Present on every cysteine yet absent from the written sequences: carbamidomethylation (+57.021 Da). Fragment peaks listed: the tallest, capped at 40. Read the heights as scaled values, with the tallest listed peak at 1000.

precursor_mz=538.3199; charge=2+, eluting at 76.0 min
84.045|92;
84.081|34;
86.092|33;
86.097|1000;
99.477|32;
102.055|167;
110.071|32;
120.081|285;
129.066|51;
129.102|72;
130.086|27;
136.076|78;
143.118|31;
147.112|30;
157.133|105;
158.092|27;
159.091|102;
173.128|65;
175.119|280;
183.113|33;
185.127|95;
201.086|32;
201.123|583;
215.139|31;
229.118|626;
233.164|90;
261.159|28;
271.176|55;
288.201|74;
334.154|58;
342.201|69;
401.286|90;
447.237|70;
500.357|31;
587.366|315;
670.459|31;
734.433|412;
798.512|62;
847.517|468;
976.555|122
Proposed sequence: VEIFWLLR
Estimated probability: 0.99
Alternatives: none close
Mods: none
Monoisotopic mass: 1074.6226 Da
Bonds covered: 7 of 7
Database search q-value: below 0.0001
Taxon: Phaeodactylum tricornutum
Stretches of unproven order: none
Identified fragments:
ion	m/z
E-H2O immonium	84.045
L/I immonium	86.097
E immonium	102.055
F immonium	120.081
y1-NH3	158.092
W immonium	159.091
y1	175.119
a2	201.123
b2	229.118
internal IF-CO	233.164
internal IF	261.159
y2-NH3	271.176
y2	288.201
internal FW	334.154
b3	342.201
y3	401.286
internal IFW	447.237
y4	587.366
y5	734.433
y6	847.517
y7	976.555

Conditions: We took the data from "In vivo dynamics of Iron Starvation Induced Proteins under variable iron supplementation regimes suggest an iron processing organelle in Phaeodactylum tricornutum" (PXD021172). The sample originates from Phaeodactylum tricornutum. Sample conditions: material: cells. The sample was digested using trypsin. Data were collected on Q Exactive Plus.